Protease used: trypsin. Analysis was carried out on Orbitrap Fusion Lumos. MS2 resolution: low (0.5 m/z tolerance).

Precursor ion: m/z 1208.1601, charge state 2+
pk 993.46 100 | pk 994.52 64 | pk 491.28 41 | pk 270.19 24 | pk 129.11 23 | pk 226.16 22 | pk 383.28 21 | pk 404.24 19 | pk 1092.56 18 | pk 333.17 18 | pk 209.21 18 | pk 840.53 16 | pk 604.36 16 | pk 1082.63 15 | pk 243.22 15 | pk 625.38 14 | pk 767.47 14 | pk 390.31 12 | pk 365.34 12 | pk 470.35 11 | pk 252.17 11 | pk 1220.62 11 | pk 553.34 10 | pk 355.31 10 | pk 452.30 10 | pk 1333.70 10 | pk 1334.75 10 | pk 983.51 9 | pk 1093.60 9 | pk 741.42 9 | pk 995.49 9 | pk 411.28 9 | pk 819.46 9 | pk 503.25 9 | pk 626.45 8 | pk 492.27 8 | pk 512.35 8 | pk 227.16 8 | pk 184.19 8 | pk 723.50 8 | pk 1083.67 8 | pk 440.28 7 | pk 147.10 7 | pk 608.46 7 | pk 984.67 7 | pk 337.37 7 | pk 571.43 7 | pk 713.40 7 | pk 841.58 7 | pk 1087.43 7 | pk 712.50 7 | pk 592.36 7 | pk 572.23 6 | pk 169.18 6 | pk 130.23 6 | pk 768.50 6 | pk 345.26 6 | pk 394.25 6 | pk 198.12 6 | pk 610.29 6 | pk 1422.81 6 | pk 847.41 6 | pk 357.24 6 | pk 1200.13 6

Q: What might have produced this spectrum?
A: NKPATLSTGLVIQVPEYLSAGEK [99%]

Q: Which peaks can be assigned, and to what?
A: y9 993.46; y9 isotope 994.52; y5 491.28; y1-H2O 129.11; b2-NH3 226.16; a4 383.28; y4 404.24; y10 1092.56; y3 333.17; y6 604.36; b11 1082.63; b2 243.22; b6 625.38; y7 767.47; y11 1220.62; y12 1333.70; y12 isotope 1334.75; b10 983.51; y10 isotope 1093.60; b4 411.28; y5 isotope 492.27; b5 512.35; b11 isotope 1083.67; y1 147.10; b6-NH3 608.46; b10 isotope 984.67; b7 712.50; y7 isotope 768.50; b4-NH3 394.25; b14 1422.81

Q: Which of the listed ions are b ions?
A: b2, b4, b5, b6, b7, b10, b11 and b14.

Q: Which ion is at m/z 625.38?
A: The ion b6 accounts for m/z 625.38: the first 6 residues (NKPATL), charge 1+.